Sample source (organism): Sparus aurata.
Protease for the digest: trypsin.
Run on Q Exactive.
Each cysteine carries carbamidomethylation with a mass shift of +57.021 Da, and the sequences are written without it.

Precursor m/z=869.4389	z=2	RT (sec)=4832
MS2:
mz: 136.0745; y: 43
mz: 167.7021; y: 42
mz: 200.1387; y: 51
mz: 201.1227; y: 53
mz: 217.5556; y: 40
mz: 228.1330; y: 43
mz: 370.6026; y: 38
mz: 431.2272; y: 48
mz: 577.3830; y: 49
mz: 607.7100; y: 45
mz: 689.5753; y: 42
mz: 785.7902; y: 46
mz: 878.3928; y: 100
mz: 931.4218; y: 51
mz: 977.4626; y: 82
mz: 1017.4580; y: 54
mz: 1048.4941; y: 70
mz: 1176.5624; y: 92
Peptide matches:
* SLFTIQAVNSNGTTER, 90%
PTMs: none | Formula: C73H120N22O27 | Share of listed intensity explained: 45% | Protein: ubiquitinyl hydrolase 1 (USP11, A0A671YQR4) | Taxon: Sparus aurata | Order not fixed by the main ion series: S1-L2, F3-I5, N9-R16
Fragment annotation: 201.1227 is b2+, 431.2272 is b4-H2O+, 878.3928 is y8+, 977.4626 is y9+, 1048.4941 is y10+, 1176.5624 is y11+